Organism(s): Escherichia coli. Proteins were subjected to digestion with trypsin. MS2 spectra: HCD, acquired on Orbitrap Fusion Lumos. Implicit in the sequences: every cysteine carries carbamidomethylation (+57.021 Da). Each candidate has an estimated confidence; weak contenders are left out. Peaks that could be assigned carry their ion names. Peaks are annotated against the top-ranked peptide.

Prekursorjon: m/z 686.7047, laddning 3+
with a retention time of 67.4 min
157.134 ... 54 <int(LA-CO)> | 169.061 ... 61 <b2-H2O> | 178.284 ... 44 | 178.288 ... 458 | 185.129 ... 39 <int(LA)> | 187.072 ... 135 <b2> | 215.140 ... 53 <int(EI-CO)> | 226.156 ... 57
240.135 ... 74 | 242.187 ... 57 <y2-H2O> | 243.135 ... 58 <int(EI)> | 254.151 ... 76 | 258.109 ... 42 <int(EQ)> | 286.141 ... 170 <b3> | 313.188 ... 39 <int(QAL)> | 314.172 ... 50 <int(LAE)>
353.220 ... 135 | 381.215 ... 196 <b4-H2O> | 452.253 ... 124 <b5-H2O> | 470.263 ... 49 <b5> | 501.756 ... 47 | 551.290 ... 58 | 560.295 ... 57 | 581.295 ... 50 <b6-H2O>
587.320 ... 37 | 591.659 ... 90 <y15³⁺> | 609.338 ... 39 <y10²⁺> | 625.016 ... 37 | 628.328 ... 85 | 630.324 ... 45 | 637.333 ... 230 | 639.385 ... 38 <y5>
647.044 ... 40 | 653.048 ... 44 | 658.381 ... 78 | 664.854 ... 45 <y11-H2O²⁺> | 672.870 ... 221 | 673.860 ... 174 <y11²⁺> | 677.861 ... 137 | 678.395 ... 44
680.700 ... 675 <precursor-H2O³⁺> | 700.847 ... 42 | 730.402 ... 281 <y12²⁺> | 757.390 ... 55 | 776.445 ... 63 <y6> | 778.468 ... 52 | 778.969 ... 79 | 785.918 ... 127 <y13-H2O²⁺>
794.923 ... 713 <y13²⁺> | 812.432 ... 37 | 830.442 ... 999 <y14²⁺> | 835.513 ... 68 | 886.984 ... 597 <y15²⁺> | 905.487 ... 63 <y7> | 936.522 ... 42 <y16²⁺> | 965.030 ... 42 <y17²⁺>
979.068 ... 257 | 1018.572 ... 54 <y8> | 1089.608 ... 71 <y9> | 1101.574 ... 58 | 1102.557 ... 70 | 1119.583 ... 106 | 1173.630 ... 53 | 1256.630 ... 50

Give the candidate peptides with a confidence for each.
  EGVLAEIEQALEHHELIK	very high